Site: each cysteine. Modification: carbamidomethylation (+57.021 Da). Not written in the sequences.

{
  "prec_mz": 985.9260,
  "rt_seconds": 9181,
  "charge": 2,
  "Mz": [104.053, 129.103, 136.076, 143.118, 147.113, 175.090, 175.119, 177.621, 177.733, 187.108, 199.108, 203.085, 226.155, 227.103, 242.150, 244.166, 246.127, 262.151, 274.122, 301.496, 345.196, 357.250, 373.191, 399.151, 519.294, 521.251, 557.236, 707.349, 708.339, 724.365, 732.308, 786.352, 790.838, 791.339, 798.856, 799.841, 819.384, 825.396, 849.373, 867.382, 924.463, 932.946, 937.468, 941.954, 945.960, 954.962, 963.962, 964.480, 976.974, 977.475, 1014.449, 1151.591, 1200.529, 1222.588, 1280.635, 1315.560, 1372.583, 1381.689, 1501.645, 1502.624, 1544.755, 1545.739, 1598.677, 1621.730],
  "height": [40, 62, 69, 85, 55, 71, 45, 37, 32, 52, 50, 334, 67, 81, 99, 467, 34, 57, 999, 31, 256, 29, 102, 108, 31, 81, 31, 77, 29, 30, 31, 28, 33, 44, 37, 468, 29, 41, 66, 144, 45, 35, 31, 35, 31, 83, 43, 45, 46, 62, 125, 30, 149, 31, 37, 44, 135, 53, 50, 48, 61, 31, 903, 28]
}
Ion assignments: 104.053 imm M, 175.090 a2, 175.119 y1, 187.108 internal-SV, 199.108 internal-PE-CO, 203.085 b2, 227.103 internal-PE, 242.150 internal-AAV, 246.127 a3, 262.151 y2, 274.122 b3, 345.196 a4, 373.191 b4, 399.151 internal-PEGD, 521.251 y4, 707.349 y6, 790.838 y13-H2O^2, 791.339 y13-H2O^2 13C, 799.841 y13^2, 849.373 y14^2, 867.382 y7, 1014.449 y8, 1200.529 y9, 1315.560 y10, 1372.583 y11, 1598.677 y13
Suggested sequence: MAAVPEGDWFCSVCVSR
Confidence: 90%
Modified residues: only the fixed ones; Formula: C84H127N23O26S3; Monoisotopic mass: 1969.8485 Da; Intensity explained: 69%; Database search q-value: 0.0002; Organism: Gallus gallus; Order taken from the database: M1-A2, P5-E6, S12-V13, C14-V15

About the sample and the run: Automated in-StageTip (PreOmics iST) lysis, reduction and alkylation at 95 °C, trypsin/LysC digestion; eukaryotic peptides fractionated into 8 high-pH reversed-phase fractions; nanoLC on uPAC micropillar columns, label-free DDA on Q Exactive HF-X. Recorded for this sample: organism: Gallus gallus; fraction: high-pH fraction 7. The digesting enzyme was trypsin. Ions fragmented via HCD.